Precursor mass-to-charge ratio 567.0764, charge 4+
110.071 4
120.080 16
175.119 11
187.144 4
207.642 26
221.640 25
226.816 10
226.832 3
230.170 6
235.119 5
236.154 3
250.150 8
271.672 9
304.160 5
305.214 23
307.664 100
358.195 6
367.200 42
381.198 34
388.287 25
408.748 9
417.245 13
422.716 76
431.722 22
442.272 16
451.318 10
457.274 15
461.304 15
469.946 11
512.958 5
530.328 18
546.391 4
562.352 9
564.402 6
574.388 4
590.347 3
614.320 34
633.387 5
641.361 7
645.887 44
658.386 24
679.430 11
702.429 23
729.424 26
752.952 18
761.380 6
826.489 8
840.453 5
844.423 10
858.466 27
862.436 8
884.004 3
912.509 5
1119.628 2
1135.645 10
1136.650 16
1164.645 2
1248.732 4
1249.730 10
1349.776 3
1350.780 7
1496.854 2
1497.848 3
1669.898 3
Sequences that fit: {"[TMTpro]-HGDFTIK[TMTpro]EAQLLER": "almost certain, 99%"}
Formula: C89[13C]14H167N23[15N]4O29; Precursor error: -0.4 ppm; Matched intensity: 70%; Residues whose order the peaks leave open: none
Explained peaks: 307.664: b3²⁺, 422.716: b5-H2O²⁺, 645.887: y8²⁺, 614.320: b3, 381.198: b4²⁺, 858.466: y7, 729.424: y6, 221.640: b1²⁺, 658.386: y5, 702.429: y9²⁺, 305.214: intact tag, 431.722: b5²⁺, 530.328: y4, 752.952: y10²⁺, 120.080: immonium F, 442.272: b1, 417.245: y3, 175.119: y1, 469.946: b7³⁺, 844.423: b5-H2O, 562.352: K[TMTpro]E internal, 862.436: b5, 826.489: y11²⁺, 250.150: b2²⁺, 641.361: y5-NH3, 840.453: y7-H2O, 512.958: b8³⁺, 633.387: K[TMTpro]EA internal, 304.160: y2, 912.509: y13²⁺, 546.391: IK[TMTpro] internal, 110.071: immonium H, 884.004: y12²⁺

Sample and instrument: Peptides were produced with trypsin as the protease. MS used: Orbitrap Fusion Lumos.